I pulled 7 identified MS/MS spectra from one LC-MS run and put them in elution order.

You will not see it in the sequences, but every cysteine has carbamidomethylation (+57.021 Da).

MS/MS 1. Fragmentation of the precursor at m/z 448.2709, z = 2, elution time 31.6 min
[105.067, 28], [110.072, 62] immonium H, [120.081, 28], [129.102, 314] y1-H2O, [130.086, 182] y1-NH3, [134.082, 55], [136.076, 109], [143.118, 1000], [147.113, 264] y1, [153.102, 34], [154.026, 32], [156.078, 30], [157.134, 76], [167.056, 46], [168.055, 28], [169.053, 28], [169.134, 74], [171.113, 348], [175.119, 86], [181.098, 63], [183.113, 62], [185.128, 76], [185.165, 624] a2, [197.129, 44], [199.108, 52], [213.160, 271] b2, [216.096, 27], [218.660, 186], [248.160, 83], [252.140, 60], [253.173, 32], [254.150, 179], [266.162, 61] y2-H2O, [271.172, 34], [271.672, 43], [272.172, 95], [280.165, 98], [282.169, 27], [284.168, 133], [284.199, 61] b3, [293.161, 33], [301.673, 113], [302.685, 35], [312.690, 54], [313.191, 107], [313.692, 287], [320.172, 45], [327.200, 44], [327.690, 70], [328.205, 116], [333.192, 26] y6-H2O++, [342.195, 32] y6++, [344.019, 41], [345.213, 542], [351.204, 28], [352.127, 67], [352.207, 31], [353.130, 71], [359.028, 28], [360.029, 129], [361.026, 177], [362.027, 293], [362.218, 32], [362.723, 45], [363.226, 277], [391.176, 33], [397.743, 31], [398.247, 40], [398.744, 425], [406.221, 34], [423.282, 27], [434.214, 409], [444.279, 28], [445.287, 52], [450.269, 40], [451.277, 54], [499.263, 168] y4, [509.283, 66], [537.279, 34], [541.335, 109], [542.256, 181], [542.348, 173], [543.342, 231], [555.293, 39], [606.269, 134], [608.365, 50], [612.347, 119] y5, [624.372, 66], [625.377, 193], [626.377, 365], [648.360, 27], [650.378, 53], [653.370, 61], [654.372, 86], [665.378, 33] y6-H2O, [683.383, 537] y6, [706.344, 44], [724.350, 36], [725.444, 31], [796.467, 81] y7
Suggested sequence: VLALSQHK
P(correct): 99%
Molecular formula: C40H70N12O11
Calculated monoisotopic mass: 894.5287 Da
From protein: Pumilio homolog 2 (PUM2, Q8TB72)
Position in protein: 949-956

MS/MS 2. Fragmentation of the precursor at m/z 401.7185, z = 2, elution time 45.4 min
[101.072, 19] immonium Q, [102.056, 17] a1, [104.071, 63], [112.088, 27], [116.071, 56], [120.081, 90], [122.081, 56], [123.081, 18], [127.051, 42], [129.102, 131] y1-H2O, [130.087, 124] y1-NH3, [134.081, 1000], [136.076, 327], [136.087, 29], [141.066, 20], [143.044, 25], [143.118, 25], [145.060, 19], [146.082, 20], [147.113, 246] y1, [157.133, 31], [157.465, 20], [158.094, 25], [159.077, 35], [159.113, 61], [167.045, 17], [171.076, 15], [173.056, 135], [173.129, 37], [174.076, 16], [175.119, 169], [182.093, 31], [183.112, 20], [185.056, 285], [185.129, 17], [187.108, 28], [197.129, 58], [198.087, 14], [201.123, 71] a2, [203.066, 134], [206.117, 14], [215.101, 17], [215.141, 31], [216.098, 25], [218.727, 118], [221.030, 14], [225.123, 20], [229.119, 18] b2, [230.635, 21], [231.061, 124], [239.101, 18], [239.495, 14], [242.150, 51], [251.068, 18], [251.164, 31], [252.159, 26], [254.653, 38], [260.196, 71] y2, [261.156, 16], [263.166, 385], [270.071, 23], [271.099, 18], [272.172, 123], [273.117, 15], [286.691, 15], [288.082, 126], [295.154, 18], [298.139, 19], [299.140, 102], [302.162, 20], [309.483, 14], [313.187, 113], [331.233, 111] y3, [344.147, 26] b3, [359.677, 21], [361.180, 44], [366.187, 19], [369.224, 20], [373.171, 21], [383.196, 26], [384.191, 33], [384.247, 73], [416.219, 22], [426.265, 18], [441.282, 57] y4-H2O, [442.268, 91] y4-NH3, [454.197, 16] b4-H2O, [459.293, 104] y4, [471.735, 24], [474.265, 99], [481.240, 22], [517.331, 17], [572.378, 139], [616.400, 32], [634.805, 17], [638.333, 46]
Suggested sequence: EVDQAIK
P(correct): 90%
Molecular formula: C34H59N9O13
Calculated monoisotopic mass: 801.4232 Da
From protein: Thioredoxin-like protein 4B (TXNL4B, Q9NX01)
Position in protein: 13-19

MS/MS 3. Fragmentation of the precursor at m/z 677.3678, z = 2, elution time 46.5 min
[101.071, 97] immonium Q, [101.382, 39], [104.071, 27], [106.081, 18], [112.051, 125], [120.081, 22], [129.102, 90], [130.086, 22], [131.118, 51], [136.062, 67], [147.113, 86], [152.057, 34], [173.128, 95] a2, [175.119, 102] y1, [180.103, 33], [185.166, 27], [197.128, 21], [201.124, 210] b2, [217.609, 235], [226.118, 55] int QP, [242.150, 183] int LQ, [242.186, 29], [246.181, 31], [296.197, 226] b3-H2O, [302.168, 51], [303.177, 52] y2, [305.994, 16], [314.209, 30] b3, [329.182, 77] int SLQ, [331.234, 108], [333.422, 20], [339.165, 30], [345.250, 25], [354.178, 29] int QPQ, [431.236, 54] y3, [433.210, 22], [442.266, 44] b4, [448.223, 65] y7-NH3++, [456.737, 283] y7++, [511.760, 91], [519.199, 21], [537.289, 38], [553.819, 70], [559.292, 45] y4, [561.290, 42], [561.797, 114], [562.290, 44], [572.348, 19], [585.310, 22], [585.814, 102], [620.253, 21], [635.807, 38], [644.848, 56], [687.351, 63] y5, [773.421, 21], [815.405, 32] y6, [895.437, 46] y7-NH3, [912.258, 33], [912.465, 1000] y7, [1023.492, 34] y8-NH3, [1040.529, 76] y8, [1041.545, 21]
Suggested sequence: LSLQPQQQQQR
P(correct): 99%
Molecular formula: C56H96N20O19
Calculated monoisotopic mass: 1352.7161 Da
From protein: NEDD4-binding protein 2-like 1 (N4BP2L1, Q5TBK1)
Position in protein: 12-22

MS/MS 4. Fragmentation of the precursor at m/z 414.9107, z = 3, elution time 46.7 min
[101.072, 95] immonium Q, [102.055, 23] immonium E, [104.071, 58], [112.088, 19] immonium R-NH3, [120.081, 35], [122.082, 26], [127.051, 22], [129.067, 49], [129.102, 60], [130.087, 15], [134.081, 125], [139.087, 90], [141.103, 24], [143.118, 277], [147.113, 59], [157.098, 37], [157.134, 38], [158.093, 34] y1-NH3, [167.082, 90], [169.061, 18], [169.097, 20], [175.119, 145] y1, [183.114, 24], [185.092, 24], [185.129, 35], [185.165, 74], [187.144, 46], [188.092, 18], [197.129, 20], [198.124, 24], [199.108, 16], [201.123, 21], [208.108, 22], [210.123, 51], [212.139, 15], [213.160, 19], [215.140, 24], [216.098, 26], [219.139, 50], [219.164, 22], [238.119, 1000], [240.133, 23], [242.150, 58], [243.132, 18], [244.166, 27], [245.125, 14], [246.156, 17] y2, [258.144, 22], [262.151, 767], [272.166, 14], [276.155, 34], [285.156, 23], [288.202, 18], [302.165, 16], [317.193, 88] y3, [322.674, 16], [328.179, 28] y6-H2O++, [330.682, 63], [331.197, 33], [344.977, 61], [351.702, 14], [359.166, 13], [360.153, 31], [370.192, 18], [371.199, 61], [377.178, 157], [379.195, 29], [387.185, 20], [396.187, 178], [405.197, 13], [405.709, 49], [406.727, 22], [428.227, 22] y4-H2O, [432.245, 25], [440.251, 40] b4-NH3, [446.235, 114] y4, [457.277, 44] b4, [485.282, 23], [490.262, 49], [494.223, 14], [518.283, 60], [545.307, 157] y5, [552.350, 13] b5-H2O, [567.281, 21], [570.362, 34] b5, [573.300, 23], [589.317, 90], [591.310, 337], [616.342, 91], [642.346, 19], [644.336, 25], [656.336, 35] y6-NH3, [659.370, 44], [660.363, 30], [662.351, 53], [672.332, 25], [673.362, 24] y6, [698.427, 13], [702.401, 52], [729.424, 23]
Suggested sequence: KLSQLQVEAAR
P(correct): 90%
Molecular formula: C53H95N17O17
Calculated monoisotopic mass: 1241.7092 Da
From protein: RNA-binding protein 27 (RBM27, Q9P2N5)
Position in protein: 925-935

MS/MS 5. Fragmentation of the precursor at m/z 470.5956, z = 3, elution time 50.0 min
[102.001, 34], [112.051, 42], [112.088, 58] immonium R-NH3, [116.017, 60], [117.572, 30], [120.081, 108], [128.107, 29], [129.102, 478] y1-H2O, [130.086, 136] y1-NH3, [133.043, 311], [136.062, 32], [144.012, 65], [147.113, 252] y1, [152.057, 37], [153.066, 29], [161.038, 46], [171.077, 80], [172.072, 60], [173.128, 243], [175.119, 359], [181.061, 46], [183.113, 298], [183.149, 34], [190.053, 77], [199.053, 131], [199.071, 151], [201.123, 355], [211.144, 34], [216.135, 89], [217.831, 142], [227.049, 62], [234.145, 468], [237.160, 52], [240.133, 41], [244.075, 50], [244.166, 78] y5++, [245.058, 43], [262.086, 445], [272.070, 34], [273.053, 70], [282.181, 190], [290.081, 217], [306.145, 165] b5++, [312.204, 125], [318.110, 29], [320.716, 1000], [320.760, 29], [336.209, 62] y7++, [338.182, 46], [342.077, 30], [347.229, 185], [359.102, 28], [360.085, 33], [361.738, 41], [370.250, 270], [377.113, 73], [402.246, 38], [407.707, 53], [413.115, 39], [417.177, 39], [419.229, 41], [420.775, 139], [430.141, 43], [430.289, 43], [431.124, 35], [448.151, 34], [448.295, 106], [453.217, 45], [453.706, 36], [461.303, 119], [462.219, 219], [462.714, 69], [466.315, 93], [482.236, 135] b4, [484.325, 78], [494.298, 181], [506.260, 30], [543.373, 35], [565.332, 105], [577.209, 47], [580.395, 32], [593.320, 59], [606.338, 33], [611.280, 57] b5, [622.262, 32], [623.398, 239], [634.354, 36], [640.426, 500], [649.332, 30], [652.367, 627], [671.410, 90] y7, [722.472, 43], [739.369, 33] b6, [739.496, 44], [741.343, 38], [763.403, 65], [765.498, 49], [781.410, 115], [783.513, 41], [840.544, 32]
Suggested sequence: [Gln->pyro-Glu]-QRVDEKPSLGAVK
P(correct): 90%
Molecular formula: C61H104N18O20
Calculated monoisotopic mass: 1408.7674 Da
From protein: Protein PRRC2B (PRRC2B, Q5JSZ5)
Position in protein: 2188-2200
Likely also present: CESAFLSK, 2+, precursor 471.22. Ions: 234.145 (y2) | 290.081 (b2) | 347.229 (y3) | 377.113 (b3) | 448.151 (b4) | 494.298 (y4) | 565.332 (y5) | 652.367 (y6) | 781.410 (y7)

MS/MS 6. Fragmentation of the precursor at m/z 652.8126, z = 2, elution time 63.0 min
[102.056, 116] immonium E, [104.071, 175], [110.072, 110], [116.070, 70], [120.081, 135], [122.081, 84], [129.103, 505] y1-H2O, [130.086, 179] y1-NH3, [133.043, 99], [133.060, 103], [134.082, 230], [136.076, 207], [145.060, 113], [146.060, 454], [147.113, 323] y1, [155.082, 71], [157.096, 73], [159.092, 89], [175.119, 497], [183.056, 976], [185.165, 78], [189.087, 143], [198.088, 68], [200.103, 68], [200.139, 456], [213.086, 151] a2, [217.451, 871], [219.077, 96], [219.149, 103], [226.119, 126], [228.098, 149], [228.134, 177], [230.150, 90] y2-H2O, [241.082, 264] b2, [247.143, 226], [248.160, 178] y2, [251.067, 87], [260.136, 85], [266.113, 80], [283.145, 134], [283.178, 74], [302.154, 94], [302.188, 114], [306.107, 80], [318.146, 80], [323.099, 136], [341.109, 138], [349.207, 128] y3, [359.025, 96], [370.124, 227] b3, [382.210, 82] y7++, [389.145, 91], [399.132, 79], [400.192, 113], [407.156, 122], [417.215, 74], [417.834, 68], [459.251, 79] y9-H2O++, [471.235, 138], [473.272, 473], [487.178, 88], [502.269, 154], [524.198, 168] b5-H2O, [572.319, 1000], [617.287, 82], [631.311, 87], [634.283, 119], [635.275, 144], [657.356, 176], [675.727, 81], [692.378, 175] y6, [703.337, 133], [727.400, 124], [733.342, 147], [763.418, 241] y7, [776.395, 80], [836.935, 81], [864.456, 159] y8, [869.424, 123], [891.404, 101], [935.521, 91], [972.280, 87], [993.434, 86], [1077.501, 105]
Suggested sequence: [Gln->pyro-Glu]-QEEATATELTTK
P(correct): 99%
Molecular formula: C54H89N13O24
Calculated monoisotopic mass: 1303.6143 Da

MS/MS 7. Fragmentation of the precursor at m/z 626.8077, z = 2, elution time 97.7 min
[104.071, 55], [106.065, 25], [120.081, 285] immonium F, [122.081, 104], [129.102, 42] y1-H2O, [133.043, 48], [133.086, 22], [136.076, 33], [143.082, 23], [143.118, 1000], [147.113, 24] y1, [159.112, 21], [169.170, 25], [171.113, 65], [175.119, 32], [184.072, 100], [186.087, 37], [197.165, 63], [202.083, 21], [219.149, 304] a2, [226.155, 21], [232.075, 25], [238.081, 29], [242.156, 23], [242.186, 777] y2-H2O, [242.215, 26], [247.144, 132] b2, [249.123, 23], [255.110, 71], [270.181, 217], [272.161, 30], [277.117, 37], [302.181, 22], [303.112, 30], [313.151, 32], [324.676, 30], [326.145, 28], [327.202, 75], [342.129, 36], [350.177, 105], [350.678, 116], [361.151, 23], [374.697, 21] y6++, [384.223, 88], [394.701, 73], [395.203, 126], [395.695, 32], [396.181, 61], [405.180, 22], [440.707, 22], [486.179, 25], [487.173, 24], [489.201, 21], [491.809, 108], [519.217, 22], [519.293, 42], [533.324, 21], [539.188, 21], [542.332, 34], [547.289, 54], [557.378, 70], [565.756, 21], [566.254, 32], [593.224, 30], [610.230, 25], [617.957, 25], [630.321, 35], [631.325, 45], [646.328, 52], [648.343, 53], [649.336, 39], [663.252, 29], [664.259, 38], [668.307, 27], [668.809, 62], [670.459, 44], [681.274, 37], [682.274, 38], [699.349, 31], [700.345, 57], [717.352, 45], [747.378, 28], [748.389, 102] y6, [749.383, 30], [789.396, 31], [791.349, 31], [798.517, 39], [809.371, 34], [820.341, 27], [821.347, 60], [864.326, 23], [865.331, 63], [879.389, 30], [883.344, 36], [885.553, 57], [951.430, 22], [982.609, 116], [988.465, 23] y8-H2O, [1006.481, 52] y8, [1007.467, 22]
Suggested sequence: VFEEPEDFLK
P(correct): 85%
Molecular formula: C59H85N11O19
Calculated monoisotopic mass: 1251.6023 Da
From protein: Forkhead box protein P3 (FOXP3, Q9BZS1)
Position in protein: 207-216

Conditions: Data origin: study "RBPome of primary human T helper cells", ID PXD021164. The biological material was derived from Homo sapiens. Recorded for this sample: material: induced regulatory CD4+ T cells; treatment: UV crosslinking; extract: oligo-dT RNA interactome capture eluate, RNase treated. The proteins had been digested by trypsin. The spectra come from Q Exactive HF, and fragmentation was by HCD.